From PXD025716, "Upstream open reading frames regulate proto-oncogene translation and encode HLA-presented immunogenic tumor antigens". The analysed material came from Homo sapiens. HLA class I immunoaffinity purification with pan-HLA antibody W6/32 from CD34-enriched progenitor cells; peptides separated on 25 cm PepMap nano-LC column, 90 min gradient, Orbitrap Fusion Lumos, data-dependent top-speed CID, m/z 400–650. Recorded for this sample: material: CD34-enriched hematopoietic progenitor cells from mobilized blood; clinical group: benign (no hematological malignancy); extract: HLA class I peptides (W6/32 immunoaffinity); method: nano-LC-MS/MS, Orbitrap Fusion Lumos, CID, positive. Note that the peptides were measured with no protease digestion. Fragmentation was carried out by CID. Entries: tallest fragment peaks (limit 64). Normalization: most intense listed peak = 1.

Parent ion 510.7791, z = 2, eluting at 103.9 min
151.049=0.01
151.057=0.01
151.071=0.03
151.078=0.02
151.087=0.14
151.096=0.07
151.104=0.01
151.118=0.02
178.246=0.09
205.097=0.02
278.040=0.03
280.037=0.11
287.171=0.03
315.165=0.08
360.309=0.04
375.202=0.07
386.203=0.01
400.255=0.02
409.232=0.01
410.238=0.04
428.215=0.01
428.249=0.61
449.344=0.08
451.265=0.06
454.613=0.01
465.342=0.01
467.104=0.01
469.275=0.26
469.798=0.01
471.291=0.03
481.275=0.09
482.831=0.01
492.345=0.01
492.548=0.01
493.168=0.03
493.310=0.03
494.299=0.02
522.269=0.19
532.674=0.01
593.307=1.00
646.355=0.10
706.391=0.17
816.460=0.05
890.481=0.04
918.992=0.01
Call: GSAVIAFGLW
How sure: 99%
Runners-up: none
Modified residues: none; Molecular formula: C50H73N11O12; Error: -0.4 ppm; Matched intensity: 66%; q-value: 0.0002; Source protein: Tetraspanin-2 (TSPAN2, O60636); Position in protein: 26-35; Neutral mass: 1019.544 Da
Peak identities:
151.049=0.01 "none"
151.057=0.01 "none"
151.071=0.03 "none"
151.078=0.02 "none"
151.087=0.14 "none"
151.096=0.07 "none"
151.104=0.01 "none"
151.118=0.02 "none"
178.246=0.09 "none"
205.097=0.02 "y1"
278.040=0.03 "none"
280.037=0.11 "none"
287.171=0.03 "a4"
315.165=0.08 "b4"
360.309=0.04 "none"
375.202=0.07 "y3"
386.203=0.01 "none"
400.255=0.02 "a5"
409.232=0.01 "none"
410.238=0.04 "b5-H2O"
428.215=0.01 "none"
428.249=0.61 "b5"
449.344=0.08 "none"
451.265=0.06 "none"
454.613=0.01 "none"
465.342=0.01 "none"
467.104=0.01 "none"
469.275=0.26 "none"
469.798=0.01 "none"
471.291=0.03 "none"
481.275=0.09 "b6-H2O"
482.831=0.01 "none"
492.345=0.01 "none"
492.548=0.01 "none"
493.168=0.03 "none"
493.310=0.03 "none"
494.299=0.02 "none"
522.269=0.19 "y4"
532.674=0.01 "none"
593.307=1.00 "y5"
646.355=0.10 "b7"
706.391=0.17 "y6"
816.460=0.05 "b9"
890.481=0.04 "none"
918.992=0.01 "none"